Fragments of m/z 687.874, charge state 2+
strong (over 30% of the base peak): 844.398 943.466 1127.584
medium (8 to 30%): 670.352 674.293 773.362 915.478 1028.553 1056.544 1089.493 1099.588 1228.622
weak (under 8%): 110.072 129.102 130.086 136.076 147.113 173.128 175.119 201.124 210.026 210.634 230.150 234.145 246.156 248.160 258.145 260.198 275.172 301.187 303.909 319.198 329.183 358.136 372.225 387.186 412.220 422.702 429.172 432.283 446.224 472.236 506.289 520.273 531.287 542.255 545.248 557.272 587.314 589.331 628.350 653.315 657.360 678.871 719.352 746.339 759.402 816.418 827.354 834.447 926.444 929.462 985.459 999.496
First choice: RVC[+57.0215]EEVAVIATK
Chance of being right: 0.99
Elemental formula: C58H103N17O19S; Bond coverage: 8 of 11; Source protein: 40S ribosomal protein S17 (PPAR00522_LOCUS21847, A0A7S0VP61); Location: 33-44; Residues the ladder does not order: R1-E4
Ions assigned: {"943.466": "b8+", "844.398": "b7+", "1127.584": "b10+", "1056.544": "b9+", "1028.553": "a9+", "1099.588": "a10+", "773.362": "b6+", "674.293": "b5+", "1228.622": "b11+", "678.871": "precursor-H2O++", "422.702": "b7++", "926.444": "b8-NH3+", "248.160": "y2+", "319.198": "y3+", "520.273": "b9-NH3++", "129.102": "y1-H2O+", "147.113": "y1+", "472.236": "b8++", "432.283": "y4+", "387.186": "b6++", "130.086": "y1-NH3+", "545.248": "b4+", "301.187": "y3-H2O+", "230.150": "y2-H2O+"}

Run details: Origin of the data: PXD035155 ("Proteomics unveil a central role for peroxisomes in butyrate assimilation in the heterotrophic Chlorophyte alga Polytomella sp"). Source organism: Polytomella sp. SAG 198.80. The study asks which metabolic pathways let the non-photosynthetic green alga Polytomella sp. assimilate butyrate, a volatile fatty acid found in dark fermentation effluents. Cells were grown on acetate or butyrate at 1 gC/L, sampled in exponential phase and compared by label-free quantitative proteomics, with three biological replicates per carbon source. Total cell proteins stacked in 12% SDS-PAGE, in-gel trypsin digestion; nanoLC-MS/MS on Ultimate 3000 RSLCnano with C18 column (80 min gradient) and Q Exactive HF; label-free MS1 quantification. Experimental condition: strain: SAG 198.80; material: cells; medium: HBP medium with butyrate (1 gC/L); time: exponential growth phase. The peptides result from digestion with trypsin. The data come from Q Exactive HF.